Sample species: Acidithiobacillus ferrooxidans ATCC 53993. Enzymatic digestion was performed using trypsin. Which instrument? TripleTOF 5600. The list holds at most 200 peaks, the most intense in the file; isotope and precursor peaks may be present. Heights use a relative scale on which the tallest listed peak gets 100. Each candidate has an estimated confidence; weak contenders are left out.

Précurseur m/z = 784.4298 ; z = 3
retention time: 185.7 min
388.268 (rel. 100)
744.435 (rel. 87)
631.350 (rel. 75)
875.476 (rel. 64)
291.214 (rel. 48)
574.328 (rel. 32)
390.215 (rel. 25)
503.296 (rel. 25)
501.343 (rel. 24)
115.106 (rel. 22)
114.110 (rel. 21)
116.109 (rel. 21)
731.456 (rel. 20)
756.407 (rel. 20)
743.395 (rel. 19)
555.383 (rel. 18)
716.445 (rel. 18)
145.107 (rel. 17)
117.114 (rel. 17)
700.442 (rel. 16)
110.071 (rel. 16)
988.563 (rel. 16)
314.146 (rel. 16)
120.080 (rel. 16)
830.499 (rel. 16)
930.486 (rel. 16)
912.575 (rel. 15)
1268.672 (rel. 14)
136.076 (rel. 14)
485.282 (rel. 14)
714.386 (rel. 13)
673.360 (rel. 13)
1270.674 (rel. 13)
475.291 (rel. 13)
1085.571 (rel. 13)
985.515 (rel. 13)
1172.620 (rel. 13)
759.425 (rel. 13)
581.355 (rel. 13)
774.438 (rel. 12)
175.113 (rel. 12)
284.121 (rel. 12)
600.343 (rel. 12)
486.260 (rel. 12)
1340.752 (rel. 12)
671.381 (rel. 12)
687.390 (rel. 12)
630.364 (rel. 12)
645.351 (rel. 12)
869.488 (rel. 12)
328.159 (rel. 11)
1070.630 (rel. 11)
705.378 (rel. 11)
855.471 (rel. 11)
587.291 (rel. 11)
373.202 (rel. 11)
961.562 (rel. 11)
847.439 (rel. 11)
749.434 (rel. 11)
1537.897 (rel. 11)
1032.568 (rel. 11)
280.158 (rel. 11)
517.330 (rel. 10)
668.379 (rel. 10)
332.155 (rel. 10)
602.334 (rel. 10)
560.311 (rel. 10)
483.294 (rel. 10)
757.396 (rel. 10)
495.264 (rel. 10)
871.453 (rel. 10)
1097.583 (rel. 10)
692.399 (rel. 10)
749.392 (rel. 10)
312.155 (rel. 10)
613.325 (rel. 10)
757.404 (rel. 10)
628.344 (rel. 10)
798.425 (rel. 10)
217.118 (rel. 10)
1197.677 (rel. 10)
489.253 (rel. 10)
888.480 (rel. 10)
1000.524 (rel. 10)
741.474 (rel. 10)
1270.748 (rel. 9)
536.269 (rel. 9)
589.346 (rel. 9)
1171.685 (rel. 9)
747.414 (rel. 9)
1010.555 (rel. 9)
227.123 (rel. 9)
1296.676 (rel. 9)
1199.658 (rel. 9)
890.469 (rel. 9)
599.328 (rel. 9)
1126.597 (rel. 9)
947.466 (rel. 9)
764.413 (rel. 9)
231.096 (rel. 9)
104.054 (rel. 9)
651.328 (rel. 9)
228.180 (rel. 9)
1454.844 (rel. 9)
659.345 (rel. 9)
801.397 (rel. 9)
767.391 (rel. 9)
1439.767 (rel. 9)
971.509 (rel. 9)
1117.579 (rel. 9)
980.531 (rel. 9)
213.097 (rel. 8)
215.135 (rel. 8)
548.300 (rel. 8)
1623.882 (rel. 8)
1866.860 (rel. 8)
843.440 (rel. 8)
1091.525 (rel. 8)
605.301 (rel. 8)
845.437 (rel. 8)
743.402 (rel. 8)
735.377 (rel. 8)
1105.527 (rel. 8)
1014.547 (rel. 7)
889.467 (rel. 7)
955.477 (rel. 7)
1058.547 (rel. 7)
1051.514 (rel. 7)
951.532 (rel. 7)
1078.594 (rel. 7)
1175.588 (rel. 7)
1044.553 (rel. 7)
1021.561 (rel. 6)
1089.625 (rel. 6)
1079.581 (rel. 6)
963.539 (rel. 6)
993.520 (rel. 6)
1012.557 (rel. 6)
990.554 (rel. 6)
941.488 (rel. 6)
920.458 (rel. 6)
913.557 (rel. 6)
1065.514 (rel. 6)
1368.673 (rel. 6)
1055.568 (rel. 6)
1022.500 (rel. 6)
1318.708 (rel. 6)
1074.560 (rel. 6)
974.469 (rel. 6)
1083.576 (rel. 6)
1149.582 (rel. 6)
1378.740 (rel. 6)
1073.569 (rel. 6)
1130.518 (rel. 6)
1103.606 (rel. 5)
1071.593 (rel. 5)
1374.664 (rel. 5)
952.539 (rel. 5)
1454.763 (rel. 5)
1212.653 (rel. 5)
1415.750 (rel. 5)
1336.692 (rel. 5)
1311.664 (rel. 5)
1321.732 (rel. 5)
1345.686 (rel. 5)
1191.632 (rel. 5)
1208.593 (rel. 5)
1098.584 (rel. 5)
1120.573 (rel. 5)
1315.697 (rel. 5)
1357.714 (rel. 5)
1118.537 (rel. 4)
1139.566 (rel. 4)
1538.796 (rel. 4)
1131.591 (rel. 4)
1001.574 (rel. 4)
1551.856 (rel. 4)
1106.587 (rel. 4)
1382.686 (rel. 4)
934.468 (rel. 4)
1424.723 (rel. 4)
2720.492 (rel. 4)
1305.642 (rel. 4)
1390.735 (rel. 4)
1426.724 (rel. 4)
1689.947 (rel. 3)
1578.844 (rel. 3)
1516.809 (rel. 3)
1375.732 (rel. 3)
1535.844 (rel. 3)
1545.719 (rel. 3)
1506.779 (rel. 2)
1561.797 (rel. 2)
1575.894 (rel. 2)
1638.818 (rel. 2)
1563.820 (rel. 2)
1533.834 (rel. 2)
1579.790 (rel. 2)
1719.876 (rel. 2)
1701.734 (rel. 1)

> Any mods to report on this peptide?
Yes, report an iTRAQ 4-plex tag on the N-terminus and an iTRAQ 4-plex tag on K20.

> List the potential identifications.
[iTRAQ4plex]-ASSIAGLMITTEAMVTELPK[iTRAQ4plex], 0.99

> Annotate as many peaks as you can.
y1 = 291.21, y2 = 388.27, y3 = 501.34, y5 = 731.46, y6 = 830.50, y7 = 961.56, y8 = 1032.57, y15^2 = 889.47, b3 = 390.22, b4 = 503.30, b5 = 574.33, b6 = 631.35, b7 = 744.44, b8 = 875.48, b9 = 988.56, b10 = 1089.63, b13 = 1390.74, y11-18 = 1345.69, y11-18^2 = 673.36, b4-18 = 485.28, b10-18 = 1071.59, a7 = 716.45, imm. M = 104.05, tag reporter = 114.11, tag reporter = 115.11, tag reporter = 116.11, tag reporter = 117.11